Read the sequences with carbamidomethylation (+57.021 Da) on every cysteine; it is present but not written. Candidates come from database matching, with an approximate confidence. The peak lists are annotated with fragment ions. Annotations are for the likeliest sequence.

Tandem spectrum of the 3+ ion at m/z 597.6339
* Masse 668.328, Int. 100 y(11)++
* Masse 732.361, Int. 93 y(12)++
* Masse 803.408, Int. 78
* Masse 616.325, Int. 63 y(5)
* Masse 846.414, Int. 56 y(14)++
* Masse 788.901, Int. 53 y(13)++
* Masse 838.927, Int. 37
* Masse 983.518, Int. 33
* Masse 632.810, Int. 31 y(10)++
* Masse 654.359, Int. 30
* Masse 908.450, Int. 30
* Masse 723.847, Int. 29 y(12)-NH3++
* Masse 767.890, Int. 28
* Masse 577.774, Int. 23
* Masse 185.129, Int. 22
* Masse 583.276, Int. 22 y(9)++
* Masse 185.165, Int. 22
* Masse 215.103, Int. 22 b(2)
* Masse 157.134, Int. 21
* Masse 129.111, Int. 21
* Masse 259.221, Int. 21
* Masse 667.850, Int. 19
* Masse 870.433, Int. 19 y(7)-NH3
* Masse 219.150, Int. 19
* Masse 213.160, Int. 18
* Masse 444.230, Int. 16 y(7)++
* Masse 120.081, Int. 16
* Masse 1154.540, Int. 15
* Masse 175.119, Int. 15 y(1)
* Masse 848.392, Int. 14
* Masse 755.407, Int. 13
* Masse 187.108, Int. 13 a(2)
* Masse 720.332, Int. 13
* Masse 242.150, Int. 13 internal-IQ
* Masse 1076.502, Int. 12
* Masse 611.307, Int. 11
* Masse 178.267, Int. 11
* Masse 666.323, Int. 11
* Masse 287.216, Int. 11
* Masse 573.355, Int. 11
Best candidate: VDIQAVYDRDPACLR
Match confidence: 99%
Calculated mass: 1789.8781 Da
Bond coverage: 9 of 14
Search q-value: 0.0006
Source protein: Serine acetyltransferase (cysE1, Q2K8Z7)
Organism: Rhizobium etli
Neutral mass: 1789.880 Da
Residues the ladder does not order: Y7-D8, R9-D10, P11-L14

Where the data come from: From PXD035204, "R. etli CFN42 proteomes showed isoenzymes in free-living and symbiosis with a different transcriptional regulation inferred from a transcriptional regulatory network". Sampled organism(s): Rhizobium etli CFN 42. Recorded for this sample: strain: CFN42; material: free-living cells; setting: free-living culture; time: 6 h growth; medium: minimal medium with ammonium chloride and succinate. Proteins were digested with trypsin. These are HCD spectra acquired on LTQ.